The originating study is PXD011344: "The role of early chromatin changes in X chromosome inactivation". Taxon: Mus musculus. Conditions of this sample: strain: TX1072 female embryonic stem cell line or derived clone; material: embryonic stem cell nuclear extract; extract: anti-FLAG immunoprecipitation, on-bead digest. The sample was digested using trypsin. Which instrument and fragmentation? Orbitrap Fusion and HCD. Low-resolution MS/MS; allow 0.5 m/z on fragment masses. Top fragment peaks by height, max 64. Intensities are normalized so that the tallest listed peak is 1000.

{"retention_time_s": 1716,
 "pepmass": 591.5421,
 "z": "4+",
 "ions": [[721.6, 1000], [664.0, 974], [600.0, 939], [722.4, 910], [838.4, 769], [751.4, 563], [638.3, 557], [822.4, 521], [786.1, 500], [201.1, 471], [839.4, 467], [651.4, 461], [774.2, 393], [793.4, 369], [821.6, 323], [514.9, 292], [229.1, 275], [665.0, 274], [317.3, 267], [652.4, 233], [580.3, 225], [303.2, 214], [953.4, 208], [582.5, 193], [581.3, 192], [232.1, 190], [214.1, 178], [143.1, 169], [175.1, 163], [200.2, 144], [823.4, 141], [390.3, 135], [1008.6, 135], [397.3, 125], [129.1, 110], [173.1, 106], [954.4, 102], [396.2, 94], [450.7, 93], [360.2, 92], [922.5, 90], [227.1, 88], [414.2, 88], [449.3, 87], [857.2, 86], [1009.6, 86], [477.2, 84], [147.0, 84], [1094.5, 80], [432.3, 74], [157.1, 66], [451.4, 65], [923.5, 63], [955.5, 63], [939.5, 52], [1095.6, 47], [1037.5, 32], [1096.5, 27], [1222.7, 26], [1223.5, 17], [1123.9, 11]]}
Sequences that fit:
* RFFEAAAEDGAGLQRQPETGGR 99%
Mods: none; Calculated monoisotopic mass: 2362.1414 Da; Error: -0.9 ppm; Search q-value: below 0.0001; Protein: MISP family member 3 (Misp3, A0A087WQ89); Residues: 101-122; Species: Mus musculus
Matched peaks:
ion	m/z
a1	129.1
y1-H2O	157.1
y1	175.1
y2-H2O	214.1
y2	232.1
y4	390.3
b7++	397.3
y8++	450.7
b3	451.4
y9++	514.9
b4	580.3
y11++	600.0
y19+++	638.3
b5	651.4
b5 M+1	652.4
y13++	664.0
y14++	721.6
y15++	786.1
b7	793.4
y16++	821.6
y17++	857.2
b8	922.5
b8 M+1	923.5
b9	1037.5
b10	1094.5
b10 M+1	1095.6
b12	1222.7
b12 M+1	1223.5